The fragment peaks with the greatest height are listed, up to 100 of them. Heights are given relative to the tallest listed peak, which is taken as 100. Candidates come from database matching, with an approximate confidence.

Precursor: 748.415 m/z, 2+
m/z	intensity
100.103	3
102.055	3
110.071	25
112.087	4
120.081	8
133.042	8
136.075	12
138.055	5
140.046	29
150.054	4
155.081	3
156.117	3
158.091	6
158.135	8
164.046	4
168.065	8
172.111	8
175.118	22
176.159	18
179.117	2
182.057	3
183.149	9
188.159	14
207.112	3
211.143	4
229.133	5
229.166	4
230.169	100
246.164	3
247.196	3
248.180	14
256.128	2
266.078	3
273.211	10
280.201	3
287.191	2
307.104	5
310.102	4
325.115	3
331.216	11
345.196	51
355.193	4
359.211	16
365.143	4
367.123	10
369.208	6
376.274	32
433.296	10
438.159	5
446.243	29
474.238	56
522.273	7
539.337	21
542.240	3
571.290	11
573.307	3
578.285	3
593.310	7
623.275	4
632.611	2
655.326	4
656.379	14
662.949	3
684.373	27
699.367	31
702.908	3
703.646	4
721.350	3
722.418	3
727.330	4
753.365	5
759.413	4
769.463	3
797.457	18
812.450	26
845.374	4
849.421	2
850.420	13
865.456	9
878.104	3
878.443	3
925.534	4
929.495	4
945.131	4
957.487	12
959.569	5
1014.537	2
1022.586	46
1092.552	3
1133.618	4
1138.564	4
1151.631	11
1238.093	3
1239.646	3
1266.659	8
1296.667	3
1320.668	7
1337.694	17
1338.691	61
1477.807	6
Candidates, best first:
- (tmt)-DEPILC(cam)YK(tmt): almost certain
Formula: C62[13C]8H112N12[15N]2O19S | Monoisotopic mass: 1494.8158 Da | Share of listed intensity explained: 49% | Bond coverage: 7 of 7 | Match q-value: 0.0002 | Source protein: Uncharacterized protein (NEMVEDRAFT_v1g208073, A7S7Q0) | Protein positions: 118-125 | Taxon: Nematostella vectensis
Peak annotations: Imm-E = 102.055, Imm-C(cam) = 133.042, Imm-Y = 136.075, cleaved tag = 230.169, b1 = 345.196, y1 = 376.274, a2 = 446.243, b2 = 474.238, y2 = 539.337, b3 = 571.290, a4 = 656.379, b4 = 684.373, y3 = 699.367, a5 = 769.463, b5 = 797.457, y4 = 812.450, y5 = 925.534, a6 = 929.495, b6 = 957.487, y6 = 1022.586, y7-H2O = 1133.618, y7 = 1151.631

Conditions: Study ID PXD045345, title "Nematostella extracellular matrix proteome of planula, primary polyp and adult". Taxon: Nematostella vectensis. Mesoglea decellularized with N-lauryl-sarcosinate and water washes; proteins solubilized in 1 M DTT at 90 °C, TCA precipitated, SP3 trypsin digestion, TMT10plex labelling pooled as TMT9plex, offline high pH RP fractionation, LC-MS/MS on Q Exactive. Conditions of this sample: material: decellularized mesoglea (extracellular matrix). Proteolytic enzyme: trypsin. Measured on Q Exactive.